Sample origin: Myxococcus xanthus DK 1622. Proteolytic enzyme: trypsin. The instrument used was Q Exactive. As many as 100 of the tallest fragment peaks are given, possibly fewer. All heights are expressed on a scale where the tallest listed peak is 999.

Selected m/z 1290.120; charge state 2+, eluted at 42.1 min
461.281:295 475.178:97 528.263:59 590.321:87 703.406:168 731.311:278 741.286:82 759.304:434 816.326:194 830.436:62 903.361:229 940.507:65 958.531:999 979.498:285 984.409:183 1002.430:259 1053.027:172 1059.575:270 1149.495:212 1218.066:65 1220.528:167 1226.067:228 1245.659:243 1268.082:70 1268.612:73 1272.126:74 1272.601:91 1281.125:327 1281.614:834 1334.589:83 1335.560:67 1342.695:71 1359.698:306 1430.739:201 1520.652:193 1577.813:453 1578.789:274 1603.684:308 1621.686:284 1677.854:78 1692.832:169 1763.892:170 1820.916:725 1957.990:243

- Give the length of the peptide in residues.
  It contains 24 residues.

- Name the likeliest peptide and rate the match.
  SGSNEFHGSVFANWTPGTLEGTRK 99%

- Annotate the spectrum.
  {"461.281": "y4", "475.178": "b5", "590.321": "y5", "703.406": "y6", "731.311": "a7", "741.286": "b7-H2O", "759.304": "b7", "816.326": "b8", "830.436": "y15-NH3^2", "903.361": "b9", "940.507": "y9-H2O", "958.531": "y9", "979.498": "y18^2", "984.409": "b10-H2O", "1002.430": "b10", "1053.027": "y19^2", "1059.575": "y10", "1149.495": "b11", "1220.528": "b12", "1245.659": "y11", "1281.125": "prec-H2O^2", "1281.614": "prec-NH3^2", "1334.589": "b13", "1359.698": "y12", "1430.739": "y13", "1520.652": "b14", "1577.813": "y14", "1603.684": "b15-H2O", "1621.686": "b15", "1763.892": "y16", "1820.916": "y17", "1957.990": "y18"}

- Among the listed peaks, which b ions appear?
  b5, b7, b8, b9, b10, b11, b12, b13, b14 and b15.

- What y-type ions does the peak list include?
  y4, y5, y6, y9, y10, y11, y12, y13, y14, y16, y17, y18 and y19.